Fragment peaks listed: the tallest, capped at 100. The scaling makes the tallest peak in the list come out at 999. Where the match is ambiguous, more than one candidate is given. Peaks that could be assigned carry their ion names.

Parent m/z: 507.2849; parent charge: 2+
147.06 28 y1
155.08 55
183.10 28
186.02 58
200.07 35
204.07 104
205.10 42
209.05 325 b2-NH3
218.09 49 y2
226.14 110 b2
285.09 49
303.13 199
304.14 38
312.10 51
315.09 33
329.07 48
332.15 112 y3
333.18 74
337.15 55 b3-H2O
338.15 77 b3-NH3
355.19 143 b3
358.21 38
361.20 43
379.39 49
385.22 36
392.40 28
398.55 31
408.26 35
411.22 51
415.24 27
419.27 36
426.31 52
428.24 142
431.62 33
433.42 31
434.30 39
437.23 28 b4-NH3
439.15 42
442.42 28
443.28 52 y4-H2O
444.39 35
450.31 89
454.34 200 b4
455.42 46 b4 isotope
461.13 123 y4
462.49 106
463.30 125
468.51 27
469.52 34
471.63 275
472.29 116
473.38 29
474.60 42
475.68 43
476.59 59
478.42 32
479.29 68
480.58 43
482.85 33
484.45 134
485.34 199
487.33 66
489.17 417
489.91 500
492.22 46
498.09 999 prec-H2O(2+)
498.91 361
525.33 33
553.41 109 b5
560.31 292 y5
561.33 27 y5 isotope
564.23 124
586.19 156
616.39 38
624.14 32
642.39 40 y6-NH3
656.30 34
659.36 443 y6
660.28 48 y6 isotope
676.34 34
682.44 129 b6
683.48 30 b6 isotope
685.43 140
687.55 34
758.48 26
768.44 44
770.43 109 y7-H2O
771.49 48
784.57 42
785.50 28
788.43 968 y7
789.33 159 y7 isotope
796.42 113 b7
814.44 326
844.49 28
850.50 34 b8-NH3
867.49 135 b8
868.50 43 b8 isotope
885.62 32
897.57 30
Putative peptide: [Delta:H(2)C(2)]-AKEVVENAK (favoured, 80%)

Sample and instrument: The sample was taken from Staphylococcus aureus subsp. aureus str. Newman. Digestion enzyme: trypsin. Precursors were fragmented using CID. Fragment masses are of low resolution, good to about 0.5 m/z.